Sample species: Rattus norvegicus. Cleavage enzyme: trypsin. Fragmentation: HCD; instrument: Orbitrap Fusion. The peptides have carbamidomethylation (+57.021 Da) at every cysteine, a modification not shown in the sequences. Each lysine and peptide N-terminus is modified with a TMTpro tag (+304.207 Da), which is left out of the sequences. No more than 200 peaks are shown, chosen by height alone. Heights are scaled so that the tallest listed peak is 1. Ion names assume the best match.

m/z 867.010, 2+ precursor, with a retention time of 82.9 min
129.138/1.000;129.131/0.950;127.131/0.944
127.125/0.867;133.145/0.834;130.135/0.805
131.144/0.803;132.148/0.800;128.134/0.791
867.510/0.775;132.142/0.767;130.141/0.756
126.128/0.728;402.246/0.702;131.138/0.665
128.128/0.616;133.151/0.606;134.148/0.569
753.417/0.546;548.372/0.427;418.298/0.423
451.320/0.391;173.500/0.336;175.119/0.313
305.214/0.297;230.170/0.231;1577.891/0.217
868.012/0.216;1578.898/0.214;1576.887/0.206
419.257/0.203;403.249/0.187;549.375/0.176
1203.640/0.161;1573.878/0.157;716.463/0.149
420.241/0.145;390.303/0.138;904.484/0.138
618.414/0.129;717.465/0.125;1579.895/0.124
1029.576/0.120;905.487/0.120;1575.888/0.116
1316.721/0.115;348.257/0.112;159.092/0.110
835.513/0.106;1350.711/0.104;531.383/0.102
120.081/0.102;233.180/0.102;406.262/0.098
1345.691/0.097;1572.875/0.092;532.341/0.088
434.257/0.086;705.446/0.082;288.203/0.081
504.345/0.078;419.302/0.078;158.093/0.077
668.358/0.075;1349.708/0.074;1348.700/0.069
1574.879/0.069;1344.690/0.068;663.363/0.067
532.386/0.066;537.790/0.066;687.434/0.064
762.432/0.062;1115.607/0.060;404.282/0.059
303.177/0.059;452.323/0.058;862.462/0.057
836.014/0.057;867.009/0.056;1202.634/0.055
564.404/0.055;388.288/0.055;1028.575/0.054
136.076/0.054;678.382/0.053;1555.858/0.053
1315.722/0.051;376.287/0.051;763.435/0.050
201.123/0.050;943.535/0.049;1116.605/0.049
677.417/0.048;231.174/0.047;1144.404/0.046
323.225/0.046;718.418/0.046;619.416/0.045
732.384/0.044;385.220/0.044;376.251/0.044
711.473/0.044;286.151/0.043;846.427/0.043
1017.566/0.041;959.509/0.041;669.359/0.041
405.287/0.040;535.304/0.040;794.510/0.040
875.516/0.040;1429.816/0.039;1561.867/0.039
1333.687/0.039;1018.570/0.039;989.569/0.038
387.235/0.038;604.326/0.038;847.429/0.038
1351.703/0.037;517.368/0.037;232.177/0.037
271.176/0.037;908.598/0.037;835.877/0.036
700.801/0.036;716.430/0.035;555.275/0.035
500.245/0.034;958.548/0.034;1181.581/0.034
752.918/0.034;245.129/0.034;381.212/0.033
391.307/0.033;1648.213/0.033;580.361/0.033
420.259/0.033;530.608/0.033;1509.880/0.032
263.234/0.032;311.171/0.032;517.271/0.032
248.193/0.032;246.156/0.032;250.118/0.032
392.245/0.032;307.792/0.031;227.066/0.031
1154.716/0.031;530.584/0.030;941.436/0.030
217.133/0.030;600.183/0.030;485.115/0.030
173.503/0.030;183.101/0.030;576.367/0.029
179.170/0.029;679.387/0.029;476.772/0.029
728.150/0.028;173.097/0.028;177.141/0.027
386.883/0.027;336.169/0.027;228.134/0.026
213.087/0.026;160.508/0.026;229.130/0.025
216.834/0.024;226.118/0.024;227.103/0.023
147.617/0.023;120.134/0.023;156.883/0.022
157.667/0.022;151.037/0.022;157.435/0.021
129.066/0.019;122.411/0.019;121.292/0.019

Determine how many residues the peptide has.
The peptide has 14 residues.

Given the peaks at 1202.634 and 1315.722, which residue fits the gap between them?
Gap: 113.088 | Match: leucine or isoleucine (L/I) | Residue mass: 113.084

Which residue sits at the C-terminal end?
Arginine, i.e. R.

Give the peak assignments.
175.119 y1, 246.156 y2, 303.177 y3, 402.246 y4, 517.271 y5, 1028.575 y10, 1115.607 y11, 1202.634 y12, 1315.722 y13, 418.298 b1, 531.383 b2, 618.414 b3, 705.446 b4, 158.093 y1-NH3, 229.130 y2-NH3, 286.151 y3-NH3, 385.220 y4-NH3, 500.245 y5-NH3, 687.434 b4-H2O, 390.303 a1, 867.009 prec++, 228.134 internal VGA, 305.214 tag ion, 126.128 tag reporter, 127.125 tag reporter, 127.131 tag reporter, 128.128 tag reporter, 128.134 tag reporter, 129.131 tag reporter, 129.138 tag reporter, 130.135 tag reporter, 130.141 tag reporter, 131.138 tag reporter, 131.144 tag reporter, 132.142 tag reporter, 132.148 tag reporter, 133.145 tag reporter, 133.151 tag reporter, 134.148 tag reporter, 391.307 a1 M+1, 403.249 y4 M+1, 419.302 b1 M+1, 532.386 b2 M+1, 619.416 b3 M+1, 1116.605 y11 M+1

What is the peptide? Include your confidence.
LISSPTSLIDVGAR - secure

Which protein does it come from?
SET binding factor 2 (Sbf2, A0A8I6A009), residues 1331 to 1344.

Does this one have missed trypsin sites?
No.